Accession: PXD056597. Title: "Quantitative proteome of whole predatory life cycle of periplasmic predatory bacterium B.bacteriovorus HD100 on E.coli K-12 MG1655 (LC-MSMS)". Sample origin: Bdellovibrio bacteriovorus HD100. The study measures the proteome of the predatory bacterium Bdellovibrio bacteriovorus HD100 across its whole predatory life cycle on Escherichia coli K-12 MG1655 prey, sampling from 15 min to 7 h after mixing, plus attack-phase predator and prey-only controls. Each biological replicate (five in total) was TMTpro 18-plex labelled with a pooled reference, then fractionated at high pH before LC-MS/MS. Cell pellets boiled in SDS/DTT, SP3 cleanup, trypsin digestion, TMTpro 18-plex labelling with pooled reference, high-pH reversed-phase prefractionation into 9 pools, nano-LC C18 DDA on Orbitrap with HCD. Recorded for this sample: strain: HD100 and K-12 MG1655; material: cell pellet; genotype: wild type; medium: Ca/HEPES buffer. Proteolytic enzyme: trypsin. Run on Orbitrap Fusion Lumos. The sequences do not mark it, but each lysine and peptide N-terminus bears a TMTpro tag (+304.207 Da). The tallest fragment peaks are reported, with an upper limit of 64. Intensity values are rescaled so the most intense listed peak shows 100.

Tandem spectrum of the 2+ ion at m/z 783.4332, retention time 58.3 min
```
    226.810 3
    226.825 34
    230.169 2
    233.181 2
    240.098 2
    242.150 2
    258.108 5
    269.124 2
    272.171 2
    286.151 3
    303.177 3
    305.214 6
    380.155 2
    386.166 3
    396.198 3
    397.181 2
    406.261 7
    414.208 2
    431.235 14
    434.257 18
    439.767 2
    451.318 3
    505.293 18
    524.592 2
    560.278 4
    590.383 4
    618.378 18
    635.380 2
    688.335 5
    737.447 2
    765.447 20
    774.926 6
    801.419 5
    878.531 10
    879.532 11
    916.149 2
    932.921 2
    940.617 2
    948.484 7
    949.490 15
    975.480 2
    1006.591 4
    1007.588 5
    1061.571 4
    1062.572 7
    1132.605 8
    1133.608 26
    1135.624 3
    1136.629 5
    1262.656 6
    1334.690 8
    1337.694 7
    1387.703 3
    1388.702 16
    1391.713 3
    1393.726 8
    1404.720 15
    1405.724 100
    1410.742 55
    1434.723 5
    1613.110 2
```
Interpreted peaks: 286.151 is y2-NH3, 303.177 is y2, 305.214 is cleaved tag, 386.166 is internal QEQ, 406.261 is a1, 414.208 is y3-NH3, 431.235 is y3, 434.257 is b1, 505.293 is b2, 560.278 is y4, 590.383 is a3, 618.378 is b3, 688.335 is y5, 737.447 is a4, 765.447 is b4, 774.926 is precursor-NH3^2, 801.419 is y6, 878.531 is b5, 879.532 is b5 M+1, 948.484 is y7, 1006.591 is b6, 1007.588 is b6 M+1, 1061.571 is y8, 1132.605 is y9, 1135.624 is b7
Peptide call: EAIFIQEQQR (confident, 99%)
Modified residues: only the fixed ones
Precursor mass error: -1.0 ppm
Intensity explained: 34%
Backbone bonds with an ion: 8 of 9
From protein: FHA domain-containing protein (Bd0474, Q6MQJ2)
Species: Bdellovibrio bacteriovorus
Residues whose order the peaks leave open: Q9-R10